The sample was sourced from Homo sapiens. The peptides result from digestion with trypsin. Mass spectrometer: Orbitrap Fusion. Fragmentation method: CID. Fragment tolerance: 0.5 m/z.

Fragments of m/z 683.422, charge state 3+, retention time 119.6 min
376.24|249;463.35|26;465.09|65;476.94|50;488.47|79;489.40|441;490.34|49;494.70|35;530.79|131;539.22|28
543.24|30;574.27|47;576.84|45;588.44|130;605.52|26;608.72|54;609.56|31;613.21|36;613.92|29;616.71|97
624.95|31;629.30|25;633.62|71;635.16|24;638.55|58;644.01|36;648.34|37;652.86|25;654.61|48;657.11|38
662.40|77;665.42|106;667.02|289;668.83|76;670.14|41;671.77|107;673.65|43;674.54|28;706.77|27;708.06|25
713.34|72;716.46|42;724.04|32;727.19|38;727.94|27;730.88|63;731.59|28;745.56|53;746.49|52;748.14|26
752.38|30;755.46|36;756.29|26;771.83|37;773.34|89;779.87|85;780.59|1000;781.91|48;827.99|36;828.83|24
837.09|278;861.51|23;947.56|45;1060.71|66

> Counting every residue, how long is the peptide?
The peptide is 14 residues long.

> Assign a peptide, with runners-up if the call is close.
(tmt)-TVLK(ac)SFLSQGQVLK(tmt)
P(correct): 0.99

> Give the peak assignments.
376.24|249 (y1);463.35|26 (unassigned);465.09|65 (unassigned);476.94|50 (unassigned);488.47|79 (unassigned);489.40|441 (y2);490.34|49 (y2 isotope);494.70|35 (unassigned);530.79|131 (b7(2+));539.22|28 (unassigned)
543.24|30 (unassigned);574.27|47 (unassigned);576.84|45 (unassigned);588.44|130 (y3);605.52|26 (unassigned);608.72|54 (unassigned);609.56|31 (unassigned);613.21|36 (unassigned);613.92|29 (unassigned);616.71|97 (unassigned)
624.95|31 (y9(2+));629.30|25 (unassigned);633.62|71 (unassigned);635.16|24 (unassigned);638.55|58 (unassigned);644.01|36 (unassigned);648.34|37 (unassigned);652.86|25 (unassigned);654.61|48 (unassigned);657.11|38 (unassigned)
662.40|77 (unassigned);665.42|106 (unassigned);667.02|289 (b10(2+));668.83|76 (unassigned);670.14|41 (unassigned);671.77|107 (unassigned);673.65|43 (unassigned);674.54|28 (unassigned);706.77|27 (unassigned);708.06|25 (unassigned)
713.34|72 (unassigned);716.46|42 (y4);724.04|32 (unassigned);727.19|38 (unassigned);727.94|27 (unassigned);730.88|63 (b11(2+));731.59|28 (unassigned);745.56|53 (unassigned);746.49|52 (unassigned);748.14|26 (unassigned)
752.38|30 (unassigned);755.46|36 (y5-H2O);756.29|26 (unassigned);771.83|37 (unassigned);773.34|89 (y5);779.87|85 (unassigned);780.59|1000 (b12(2+));781.91|48 (unassigned);827.99|36 (unassigned);828.83|24 (unassigned)
837.09|278 (b13(2+));861.51|23 (unassigned);947.56|45 (b6);1060.71|66 (b7)

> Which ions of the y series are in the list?
y1, y2, y3, y4, y5 and y9.